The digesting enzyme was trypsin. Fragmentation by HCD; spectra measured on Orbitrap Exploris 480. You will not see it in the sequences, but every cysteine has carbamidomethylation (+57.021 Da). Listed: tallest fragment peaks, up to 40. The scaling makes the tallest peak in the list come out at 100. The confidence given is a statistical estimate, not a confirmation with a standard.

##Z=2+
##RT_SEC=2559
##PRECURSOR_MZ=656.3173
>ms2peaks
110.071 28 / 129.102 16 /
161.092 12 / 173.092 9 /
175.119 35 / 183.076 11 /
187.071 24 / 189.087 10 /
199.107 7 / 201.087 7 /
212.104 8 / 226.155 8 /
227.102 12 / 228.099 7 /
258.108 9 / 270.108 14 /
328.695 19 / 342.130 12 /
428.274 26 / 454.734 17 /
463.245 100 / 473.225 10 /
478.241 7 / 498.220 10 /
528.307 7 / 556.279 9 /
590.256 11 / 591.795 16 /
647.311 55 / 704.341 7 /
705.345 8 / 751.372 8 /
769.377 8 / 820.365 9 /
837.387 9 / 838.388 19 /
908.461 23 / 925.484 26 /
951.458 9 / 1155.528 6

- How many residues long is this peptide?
  Peptide length = 12 residues.

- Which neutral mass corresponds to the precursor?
  That works out to 1310.620 Da: (m/z − 1.00728) × 2.

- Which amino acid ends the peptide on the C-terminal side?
  The residue is arginine (R).

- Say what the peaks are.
  a2 = 173.092 | y1 = 175.119 | b2-H2O = 183.076 | internal-GE = 187.071 | internal-EP-CO = 199.107 | b2 = 201.087 | internal-EP = 227.102 | b3 = 258.108 | internal-PGD = 270.108 | y3 = 428.274 | y8-NH3 2+ = 454.734 | y8 2+ = 463.245 | internal-PGDVE = 498.220 | y10 2+ = 556.279 | y11 2+ = 591.795 | parent-H2O 2+ = 647.311 | y8-NH3 = 908.461 | y8 = 925.484

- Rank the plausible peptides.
  EAGEPGDVEPRR
Estimated confidence: very strong, 99%